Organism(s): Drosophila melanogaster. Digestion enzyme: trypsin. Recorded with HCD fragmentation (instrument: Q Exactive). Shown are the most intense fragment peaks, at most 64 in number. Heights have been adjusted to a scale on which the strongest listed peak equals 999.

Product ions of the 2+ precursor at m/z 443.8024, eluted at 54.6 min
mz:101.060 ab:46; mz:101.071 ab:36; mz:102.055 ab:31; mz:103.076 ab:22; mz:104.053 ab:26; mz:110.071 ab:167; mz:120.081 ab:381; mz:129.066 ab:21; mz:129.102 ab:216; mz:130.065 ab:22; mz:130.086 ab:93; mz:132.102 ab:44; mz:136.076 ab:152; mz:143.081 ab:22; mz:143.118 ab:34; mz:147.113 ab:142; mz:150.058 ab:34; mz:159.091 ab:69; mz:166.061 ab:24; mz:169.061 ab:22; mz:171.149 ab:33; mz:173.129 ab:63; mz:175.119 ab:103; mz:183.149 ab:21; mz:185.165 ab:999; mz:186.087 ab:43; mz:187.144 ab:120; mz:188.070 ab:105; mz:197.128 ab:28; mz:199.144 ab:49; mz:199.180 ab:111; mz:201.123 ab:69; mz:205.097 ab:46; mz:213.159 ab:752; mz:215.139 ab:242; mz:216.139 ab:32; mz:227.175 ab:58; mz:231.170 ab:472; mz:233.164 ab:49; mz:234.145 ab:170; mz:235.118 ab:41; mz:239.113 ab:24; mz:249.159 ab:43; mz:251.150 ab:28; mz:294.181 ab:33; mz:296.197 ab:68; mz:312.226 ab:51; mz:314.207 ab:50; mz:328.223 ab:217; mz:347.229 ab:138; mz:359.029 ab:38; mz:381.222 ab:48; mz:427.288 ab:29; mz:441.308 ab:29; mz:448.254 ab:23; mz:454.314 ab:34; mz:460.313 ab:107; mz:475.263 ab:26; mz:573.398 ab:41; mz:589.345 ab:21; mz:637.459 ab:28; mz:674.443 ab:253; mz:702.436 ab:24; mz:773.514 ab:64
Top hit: VLITLSKL [60%]; VLTILSKL [30%]
Two adjacent residues could be the other way round.
Fragment matches (best match): 132.102: y1; 185.165: a2; 213.159: b2; 328.223: int(LIT); 347.229: y3; 427.288: b4; 441.308: int(LITL); 460.313: y4; 674.443: y6